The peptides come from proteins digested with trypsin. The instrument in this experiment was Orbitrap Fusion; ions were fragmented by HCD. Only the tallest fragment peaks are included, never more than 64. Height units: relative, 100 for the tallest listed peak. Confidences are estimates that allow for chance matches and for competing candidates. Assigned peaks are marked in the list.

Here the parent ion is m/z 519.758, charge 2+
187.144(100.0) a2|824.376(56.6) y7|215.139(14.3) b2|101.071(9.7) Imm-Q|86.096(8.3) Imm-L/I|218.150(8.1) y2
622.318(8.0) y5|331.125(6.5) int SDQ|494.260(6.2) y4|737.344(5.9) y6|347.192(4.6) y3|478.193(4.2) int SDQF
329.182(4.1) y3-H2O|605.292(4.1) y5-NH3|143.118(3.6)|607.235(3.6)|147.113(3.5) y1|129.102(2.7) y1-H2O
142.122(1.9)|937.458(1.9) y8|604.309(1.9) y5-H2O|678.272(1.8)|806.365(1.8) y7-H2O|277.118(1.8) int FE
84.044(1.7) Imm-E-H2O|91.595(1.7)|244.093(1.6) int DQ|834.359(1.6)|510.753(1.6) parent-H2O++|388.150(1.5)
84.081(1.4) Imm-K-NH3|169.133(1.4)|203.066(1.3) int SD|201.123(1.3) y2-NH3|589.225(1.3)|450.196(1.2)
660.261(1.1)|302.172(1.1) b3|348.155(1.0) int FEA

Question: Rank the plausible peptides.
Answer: TLSDQFEAK
ID confidence: high, 99%
Alternatives: nothing close

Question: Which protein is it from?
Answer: Large ribosomal subunit protein eL19x (RPL19A, Q9SRX2), residues 154 to 162; the same sequence is also encoded elsewhere (other genes: 3).

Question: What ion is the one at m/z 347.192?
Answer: m/z: 347.192 | Ion: y3 | Description: the last 3 residues (EAK), charge 1+

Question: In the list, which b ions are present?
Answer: b2 and b3.